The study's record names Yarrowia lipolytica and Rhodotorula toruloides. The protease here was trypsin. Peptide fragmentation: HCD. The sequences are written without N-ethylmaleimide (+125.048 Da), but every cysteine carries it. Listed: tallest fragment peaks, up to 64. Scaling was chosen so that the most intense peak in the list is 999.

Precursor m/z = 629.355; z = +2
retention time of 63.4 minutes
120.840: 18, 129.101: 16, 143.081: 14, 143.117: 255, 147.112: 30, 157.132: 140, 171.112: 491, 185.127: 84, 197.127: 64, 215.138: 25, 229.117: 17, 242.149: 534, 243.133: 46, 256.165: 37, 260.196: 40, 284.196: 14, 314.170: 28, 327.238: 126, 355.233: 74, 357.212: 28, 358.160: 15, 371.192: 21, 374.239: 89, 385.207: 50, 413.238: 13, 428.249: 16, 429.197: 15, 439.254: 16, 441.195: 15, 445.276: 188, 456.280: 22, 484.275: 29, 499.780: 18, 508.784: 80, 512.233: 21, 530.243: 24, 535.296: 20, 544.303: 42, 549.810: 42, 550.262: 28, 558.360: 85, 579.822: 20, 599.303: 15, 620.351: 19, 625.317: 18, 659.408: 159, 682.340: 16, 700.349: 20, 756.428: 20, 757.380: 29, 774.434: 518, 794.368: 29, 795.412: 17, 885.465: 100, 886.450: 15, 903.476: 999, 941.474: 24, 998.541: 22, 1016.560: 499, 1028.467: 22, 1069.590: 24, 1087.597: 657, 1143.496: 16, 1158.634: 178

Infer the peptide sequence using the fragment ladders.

Precursor record: m/z 629.355 | charge 2+ | neutral mass 1256.695 Da.

y series from the C-terminal end, starting value H2O + H+ (19.018):
y1 147.112: +128.094 = K
y2 260.196: +113.084 = L/I
y3 374.239: +114.043 = N
y4 445.276: +71.037 = A
y5 558.360: +113.084 = L/I
y6 659.408: +101.048 = T
y7 774.434: +115.026 = D
y8 903.476: +129.042 = E
y9 1016.560: +113.084 = L/I
y10 1087.597: +71.037 = A
y11 1158.634: +71.037 = A
The whole peptide (MH+) lies 99.07 above the last y ion, matching V

b ladder, starting at 1.007 for a proton, read from the N-terminus:
b2 171.112: +170.105 = a gap that could be A + V, or G + L/I
b3 242.149: +71.037 = A
b4 355.233: +113.084 = L/I
b5 484.275: +129.042 = E
b6 599.303: +115.028 = D
b7 700.349: +101.046 = T

Result: VAALEDTIANLK, 1256.698 Da (calculated). Note that the steps do not separate L from I.

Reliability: 99%
Identified fragments: 129.101 [y1-H2O+]; 143.081 [internal-AA]; 143.117 [a2+]; 147.112 [y1+]; 157.132 [internal-AL-CO]; 171.112 [b2+]; 185.127 [internal-AL]; 197.127 [internal-TI-H2O]; 215.138 [internal-TI]; 242.149 [b3+]; 243.133 [internal-LE]; 256.165 [internal-AAL]; 260.196 [y2+]; 314.170 [internal-ALE]; 327.238 [a4+]; 355.233 [b4+]; 357.212 [y3-NH3+]; 358.160 [internal-LED]; 374.239 [y3+]; 385.207 [internal-AALE]; 428.249 [y4-NH3+]; 429.197 [internal-ALED]; 445.276 [y4+]; 456.280 [a5+]; 484.275 [b5+]; 499.780 [y9-H2O++]; 508.784 [y9++]; 535.296 [y10-H2O++]; 544.303 [y10++]; 558.360 [y5+]; 579.822 [y11++]; 599.303 [b6+]; 620.351 [precursor-H2O++]; 659.408 [y6+]; 682.340 [b7-H2O+]; 700.349 [b7+]; 756.428 [y7-H2O+]; 774.434 [y7+]; 885.465 [y8-H2O+]; 886.450 [y8-NH3+]; 903.476 [y8+]; 998.541 [y9-H2O+]; 1016.560 [y9+]; 1069.590 [y10-H2O+]; 1087.597 [y10+]; 1158.634 [y11+]